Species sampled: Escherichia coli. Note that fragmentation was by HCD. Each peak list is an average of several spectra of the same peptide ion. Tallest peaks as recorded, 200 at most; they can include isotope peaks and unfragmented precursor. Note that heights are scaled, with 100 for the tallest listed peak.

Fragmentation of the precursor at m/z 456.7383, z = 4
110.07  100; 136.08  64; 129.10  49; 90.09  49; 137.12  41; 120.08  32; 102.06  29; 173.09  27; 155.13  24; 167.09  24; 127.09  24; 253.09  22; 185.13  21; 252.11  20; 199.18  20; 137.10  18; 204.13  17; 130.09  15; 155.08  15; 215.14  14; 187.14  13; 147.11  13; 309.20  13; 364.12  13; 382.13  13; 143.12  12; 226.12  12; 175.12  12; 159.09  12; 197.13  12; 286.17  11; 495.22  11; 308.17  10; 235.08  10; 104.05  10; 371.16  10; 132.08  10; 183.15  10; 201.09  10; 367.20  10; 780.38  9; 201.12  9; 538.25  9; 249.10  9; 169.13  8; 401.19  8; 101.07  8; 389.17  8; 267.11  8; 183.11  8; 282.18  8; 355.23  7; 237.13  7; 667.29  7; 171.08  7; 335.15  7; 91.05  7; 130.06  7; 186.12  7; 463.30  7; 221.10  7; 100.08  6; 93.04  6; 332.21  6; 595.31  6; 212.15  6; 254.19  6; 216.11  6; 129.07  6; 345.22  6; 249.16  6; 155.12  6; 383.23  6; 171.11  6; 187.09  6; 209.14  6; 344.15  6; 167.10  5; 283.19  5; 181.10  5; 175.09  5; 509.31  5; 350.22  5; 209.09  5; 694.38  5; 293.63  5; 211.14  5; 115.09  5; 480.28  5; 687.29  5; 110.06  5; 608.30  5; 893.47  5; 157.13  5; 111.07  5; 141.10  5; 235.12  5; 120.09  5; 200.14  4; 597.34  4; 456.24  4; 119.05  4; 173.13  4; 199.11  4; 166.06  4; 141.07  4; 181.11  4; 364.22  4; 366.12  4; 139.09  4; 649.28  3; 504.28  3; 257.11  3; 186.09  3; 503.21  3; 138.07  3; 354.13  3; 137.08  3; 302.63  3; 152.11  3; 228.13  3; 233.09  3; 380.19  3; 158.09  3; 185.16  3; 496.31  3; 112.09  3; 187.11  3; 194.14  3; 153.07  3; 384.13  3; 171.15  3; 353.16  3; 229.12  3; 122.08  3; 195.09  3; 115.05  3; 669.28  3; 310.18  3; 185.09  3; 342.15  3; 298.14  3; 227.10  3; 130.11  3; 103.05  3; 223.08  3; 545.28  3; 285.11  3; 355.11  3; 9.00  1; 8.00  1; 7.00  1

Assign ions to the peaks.
y1 = 155.13; y2 = 286.17; y3 = 401.19; y4 = 538.25; y5 = 667.29; y6 = 780.38; y7 = 893.47; b2 = 252.11; b3 = 389.17; b3(2+) = 195.09; b4 = 503.21; b5(2+) = 302.63; b6(2+) = 353.16; y1-18 = 137.12; y5-18 = 649.28; b2-17 = 235.08; b3-18 = 371.16; b5-18(2+) = 293.63; b6-18 = 687.29; b6-18(2+) = 344.15; internal EHD-18 = 364.12; internal IEH = 380.19; internal EHD = 382.13; internal HDM = 384.13; internal IEHD = 495.22; immonium E = 102.06; immonium M = 104.05; immonium H = 110.07; immonium H+i = 111.07

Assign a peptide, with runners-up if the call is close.
- NHHNTTILLIEHDMK[Label:13C(6)15N(2)] [99%]

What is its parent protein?
High-affinity branched-chain amino acid transport ATP-binding protein LivG (livG, P0A9S7), residues 201 to 215.

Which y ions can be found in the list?
y1, y2, y3, y4, y5, y6 and y7.

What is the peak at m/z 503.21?
At m/z 503.21 the ion is b4, which denotes the first 4 residues (NHHN), charge 1+.